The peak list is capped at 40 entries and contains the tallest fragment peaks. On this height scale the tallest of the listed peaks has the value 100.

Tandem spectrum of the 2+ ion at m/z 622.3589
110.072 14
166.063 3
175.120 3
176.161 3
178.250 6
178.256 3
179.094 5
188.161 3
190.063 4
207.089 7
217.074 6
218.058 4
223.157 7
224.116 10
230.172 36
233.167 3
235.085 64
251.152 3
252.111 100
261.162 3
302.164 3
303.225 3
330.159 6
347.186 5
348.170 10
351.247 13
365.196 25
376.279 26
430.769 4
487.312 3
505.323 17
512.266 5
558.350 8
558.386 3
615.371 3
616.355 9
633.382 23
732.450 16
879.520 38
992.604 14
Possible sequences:
1. NHIFVQEK(tmt), 0.99
Modified residues: a TMT 6/10/11-plex tag on K8
Chemical formula: C54[13C]4H91N14[15N]O15
Monoisotopic mass: 1242.6924 Da
Share of listed intensity explained: 84%
Bonds covered: 6 of 7
Protein match: CRISPR-associated protein, CT1132 family (Dhaf_3938, B8FSG4)
Assignments:
ion	m/z
y1	376.279
y2	505.323
y3	633.382
y4	732.450
y5	879.520
y6	992.604
b2	252.111
b3	365.196
b4	512.266
y2-18	487.312
y3-18	615.371
y3-17	616.355
b2-17	235.085
b3-18	347.186
b3-17	348.170
a2	224.116
internal HI-28	223.157
internal IF-28	233.167
internal HI	251.152
internal IF	261.162
imm H	110.072
intact tag	230.172

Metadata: Organism(s): Desulfitobacterium hafniense DCB-2. Sample conditions: strain: DCB-2; material: cells; extract: OFF-Gel peptide fraction; fraction: 07. The protease here was trypsin. How were the spectra acquired? On Orbitrap Fusion Lumos, using HCD.